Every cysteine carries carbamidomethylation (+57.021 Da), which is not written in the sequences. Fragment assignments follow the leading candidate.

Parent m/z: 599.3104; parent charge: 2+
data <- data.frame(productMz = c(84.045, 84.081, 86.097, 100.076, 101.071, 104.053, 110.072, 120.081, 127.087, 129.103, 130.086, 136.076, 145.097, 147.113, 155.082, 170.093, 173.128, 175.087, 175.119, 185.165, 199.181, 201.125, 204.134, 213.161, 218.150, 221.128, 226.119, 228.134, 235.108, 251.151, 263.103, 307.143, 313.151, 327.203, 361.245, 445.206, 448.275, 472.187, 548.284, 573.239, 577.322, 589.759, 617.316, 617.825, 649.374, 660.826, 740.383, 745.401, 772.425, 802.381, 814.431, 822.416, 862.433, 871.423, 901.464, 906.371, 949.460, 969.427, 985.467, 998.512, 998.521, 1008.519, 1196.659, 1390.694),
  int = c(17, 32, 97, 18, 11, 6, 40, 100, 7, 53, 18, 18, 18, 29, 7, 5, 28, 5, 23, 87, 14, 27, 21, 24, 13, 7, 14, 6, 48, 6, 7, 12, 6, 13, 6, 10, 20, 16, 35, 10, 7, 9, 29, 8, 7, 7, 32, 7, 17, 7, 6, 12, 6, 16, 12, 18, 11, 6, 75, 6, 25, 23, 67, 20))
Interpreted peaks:
imm(L/I)	86.097
a2	185.165
y8	985.467
y1-18	129.103
imm(K-17)	84.081
y6	740.383
y1	147.113
b2	213.161
y4	448.275
y1-17	130.086
imm(Y)	136.076
imm(E-18)	84.045
y7	871.423
b3	327.203
y5	577.322
y3	361.245
imm(M)	104.053
Proposed sequence: VINMYESTLK
Match confidence: very strong, 99%
Other possibilities: none
Elemental formula: C53H88N12O17S; Theoretical neutral mass: 1196.6111 Da; Matched intensity: 40%; Cleavages seen: 7 of 9; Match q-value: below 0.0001; Measured neutral mass: 1196.606 Da

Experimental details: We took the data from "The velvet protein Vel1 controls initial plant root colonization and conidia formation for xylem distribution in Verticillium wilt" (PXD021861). Biological source: Verticillium dahliae JR2. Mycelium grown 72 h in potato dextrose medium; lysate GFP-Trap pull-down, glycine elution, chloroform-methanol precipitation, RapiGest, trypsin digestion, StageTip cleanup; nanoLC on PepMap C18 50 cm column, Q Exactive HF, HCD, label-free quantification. Conditions of this sample: strain: JR2; material: mycelium; medium: potato dextrose medium; time: 72 h growth; extract: GFP-Trap affinity pull-down. The digestion used trypsin. The peptides were measured on Q Exactive HF. The software merged each recognised isotope cluster into one peak at charge 1.